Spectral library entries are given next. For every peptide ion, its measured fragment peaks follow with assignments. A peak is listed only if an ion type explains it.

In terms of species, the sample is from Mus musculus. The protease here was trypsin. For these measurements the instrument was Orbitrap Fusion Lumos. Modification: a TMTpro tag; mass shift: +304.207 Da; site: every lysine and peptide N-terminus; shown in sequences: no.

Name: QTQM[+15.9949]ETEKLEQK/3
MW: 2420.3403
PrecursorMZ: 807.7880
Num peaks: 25
305.214 82 tag ion
405.277 27 a1
433.272 98 b1
451.319 100 y1
506.325 11 a2
534.319 38 b2
562.351 21 y2-NH3
579.377 59 y2
634.384 23 a3
662.378 50 b3
708.420 61 y3
745.415 27 b4-CH4SO
804.479 14 y4-NH3
821.502 55 y4
874.458 24 b5-CH4SO
975.500 16 b6-CH4SO
1104.547 38 b7-CH4SO
1253.806 30 y5
1382.851 19 y6
1483.894 23 y7
1536.850 37 b8-CH4SO
1600.843 12 b8
1649.937 16 b9-CH4SO
1695.963 16 y9-CH4SO
1778.971 25 b10-CH4SO
How sure: 99%

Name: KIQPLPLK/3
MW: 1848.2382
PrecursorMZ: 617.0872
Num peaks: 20
183.149 5 int. PL-CO
211.143 2 int. PL
305.214 14 tag ion
451.319 38 y1
564.403 9 y2
661.456 100 y3
737.516 24 b1
774.540 6 y4
822.605 8 a2
850.600 23 b2
871.592 29 y5
950.663 16 a3
978.658 80 b3
982.624 7 y6-NH3
999.655 3 y6
1075.711 12 b4
1112.732 3 y7
1160.799 25 a5
1188.795 40 b5
1398.932 5 b7
How sure: 99%